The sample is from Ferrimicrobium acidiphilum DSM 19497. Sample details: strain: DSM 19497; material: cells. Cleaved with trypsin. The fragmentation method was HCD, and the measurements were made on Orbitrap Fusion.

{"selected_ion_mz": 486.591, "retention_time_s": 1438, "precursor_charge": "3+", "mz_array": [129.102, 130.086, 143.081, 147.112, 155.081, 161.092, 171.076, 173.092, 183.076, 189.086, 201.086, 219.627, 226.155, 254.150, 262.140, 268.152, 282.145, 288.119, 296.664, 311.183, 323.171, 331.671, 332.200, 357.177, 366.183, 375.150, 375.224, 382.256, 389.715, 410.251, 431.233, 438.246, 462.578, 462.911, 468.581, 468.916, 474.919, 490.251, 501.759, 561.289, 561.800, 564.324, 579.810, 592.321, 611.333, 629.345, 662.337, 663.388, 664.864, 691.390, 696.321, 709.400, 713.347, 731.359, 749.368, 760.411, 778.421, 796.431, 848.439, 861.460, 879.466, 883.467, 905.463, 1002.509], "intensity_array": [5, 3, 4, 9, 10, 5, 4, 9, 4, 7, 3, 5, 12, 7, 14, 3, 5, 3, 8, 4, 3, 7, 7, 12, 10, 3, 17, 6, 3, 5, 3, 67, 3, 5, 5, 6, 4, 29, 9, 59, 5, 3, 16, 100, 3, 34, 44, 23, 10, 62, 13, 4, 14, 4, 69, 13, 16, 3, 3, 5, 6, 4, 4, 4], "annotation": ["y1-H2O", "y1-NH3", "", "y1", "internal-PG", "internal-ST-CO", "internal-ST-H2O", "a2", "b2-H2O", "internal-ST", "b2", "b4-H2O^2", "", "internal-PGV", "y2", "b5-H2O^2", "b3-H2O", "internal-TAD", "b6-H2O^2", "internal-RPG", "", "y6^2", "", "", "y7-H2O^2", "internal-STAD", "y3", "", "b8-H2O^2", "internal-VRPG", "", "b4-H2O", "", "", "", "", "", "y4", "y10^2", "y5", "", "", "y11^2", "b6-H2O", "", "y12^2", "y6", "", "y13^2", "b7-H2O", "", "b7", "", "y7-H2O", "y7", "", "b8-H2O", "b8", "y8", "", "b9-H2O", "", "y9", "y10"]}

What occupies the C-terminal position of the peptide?
That is lysine (K).

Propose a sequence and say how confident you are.
EAVRPGVSTADLDK
ID confidence: 99%
Close rivals: -

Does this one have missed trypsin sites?
It has none.

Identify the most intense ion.
That peak, m/z 592.321, is b6-H2O: the first 6 residues (EAVRPG), charge 1+ after loss of water.

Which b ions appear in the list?
b2, b7 and b8.